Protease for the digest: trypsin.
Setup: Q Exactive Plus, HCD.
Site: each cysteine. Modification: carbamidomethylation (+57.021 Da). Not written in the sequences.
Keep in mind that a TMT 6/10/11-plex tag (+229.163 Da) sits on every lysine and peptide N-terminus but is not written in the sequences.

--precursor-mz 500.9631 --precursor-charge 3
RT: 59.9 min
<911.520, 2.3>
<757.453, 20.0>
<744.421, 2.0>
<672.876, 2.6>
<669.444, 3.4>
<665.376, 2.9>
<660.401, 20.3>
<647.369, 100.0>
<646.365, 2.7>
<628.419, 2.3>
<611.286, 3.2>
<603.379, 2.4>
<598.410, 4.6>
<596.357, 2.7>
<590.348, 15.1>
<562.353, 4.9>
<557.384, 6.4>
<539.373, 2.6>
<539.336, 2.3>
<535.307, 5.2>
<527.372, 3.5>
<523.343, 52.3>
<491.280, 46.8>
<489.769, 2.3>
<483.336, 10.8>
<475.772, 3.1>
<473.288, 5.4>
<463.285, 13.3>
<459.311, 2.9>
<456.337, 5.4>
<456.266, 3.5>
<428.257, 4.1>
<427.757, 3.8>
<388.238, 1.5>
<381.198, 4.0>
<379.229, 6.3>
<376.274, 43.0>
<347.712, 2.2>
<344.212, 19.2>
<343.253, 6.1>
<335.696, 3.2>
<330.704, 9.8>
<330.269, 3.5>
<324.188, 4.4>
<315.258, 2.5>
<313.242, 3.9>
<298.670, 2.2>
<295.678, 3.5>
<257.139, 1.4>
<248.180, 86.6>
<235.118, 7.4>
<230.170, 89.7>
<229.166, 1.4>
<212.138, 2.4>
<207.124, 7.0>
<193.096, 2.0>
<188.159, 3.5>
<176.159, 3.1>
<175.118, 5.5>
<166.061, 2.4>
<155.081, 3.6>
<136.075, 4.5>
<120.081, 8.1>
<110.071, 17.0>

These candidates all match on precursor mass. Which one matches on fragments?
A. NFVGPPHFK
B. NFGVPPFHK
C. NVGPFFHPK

NFVGPPHFK, choice A. b and y ions with a match: 15 for A, 10 for B and 5 for C.

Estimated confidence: confident
Ions assigned: 376.274 = y1+, 523.343 = y2+, 660.401 = y3+, 330.704 = y3++, 757.453 = y4+, 379.229 = y4++, 427.757 = y5++, 911.520 = y6+, 456.266 = y6++, 344.212 = b1+, 491.280 = b2+, 590.348 = b3+, 647.369 = b4+, 744.421 = b5+, 489.769 = b7++, 463.285 = a2+, 562.353 = a3+, 155.081 = int(GP), 207.124 = int(PH-CO), 235.118 = int(PH), 110.071 = Imm-H, 120.081 = Imm-F, 230.170 = cleaved tag, 428.257 = y5++ M+1